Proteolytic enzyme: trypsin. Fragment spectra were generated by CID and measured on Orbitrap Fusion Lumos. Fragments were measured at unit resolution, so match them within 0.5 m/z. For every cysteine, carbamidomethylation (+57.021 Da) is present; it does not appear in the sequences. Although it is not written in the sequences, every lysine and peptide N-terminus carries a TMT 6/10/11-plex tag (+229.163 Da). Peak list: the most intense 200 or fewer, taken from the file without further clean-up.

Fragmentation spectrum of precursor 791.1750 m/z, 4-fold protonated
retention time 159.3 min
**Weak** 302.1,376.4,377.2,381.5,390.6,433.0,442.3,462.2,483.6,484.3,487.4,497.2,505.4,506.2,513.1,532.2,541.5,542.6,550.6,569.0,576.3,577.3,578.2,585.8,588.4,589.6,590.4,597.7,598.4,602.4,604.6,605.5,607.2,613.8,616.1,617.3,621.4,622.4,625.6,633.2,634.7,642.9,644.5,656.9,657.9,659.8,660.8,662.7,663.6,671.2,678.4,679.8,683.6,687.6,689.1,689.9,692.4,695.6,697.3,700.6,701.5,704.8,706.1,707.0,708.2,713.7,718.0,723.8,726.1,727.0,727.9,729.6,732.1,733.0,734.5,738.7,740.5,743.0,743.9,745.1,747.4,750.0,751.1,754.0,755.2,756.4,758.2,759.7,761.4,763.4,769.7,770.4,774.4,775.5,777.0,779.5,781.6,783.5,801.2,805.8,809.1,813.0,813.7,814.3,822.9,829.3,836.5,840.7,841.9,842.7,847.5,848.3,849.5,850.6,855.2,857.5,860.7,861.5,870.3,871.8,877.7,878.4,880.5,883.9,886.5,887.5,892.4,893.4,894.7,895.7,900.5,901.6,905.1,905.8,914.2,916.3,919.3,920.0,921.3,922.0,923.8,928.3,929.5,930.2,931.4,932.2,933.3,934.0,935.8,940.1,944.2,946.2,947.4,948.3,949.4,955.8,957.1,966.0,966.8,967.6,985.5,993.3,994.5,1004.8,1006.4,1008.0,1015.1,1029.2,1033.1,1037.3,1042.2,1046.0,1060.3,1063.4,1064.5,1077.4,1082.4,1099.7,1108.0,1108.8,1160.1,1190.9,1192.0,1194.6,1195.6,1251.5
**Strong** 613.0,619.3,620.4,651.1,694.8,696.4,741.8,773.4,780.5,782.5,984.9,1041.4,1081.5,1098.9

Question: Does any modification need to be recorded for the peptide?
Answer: Modifications to report: none.

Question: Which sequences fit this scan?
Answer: IVPDEIEEIKETLIDWCDEK, probability 99%

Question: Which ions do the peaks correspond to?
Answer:
376.4,y1
505.4,y2
620.4,y3
780.5,y4
1081.5,y6
541.5,y6 2+
1194.6,y7
442.3,b2
813.0,b10 2+
928.3,b12 2+
984.9,b13 2+
1041.4,b14 2+
1098.9,b15 2+
1192.0,b16 2+
377.2,y1 iso1
506.2,y2 iso1
621.4,y3 iso1
781.6,y4 iso1
1082.4,y6 iso1
1195.6,y7 iso1

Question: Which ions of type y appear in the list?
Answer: y1, y2, y3, y4, y6 and y7.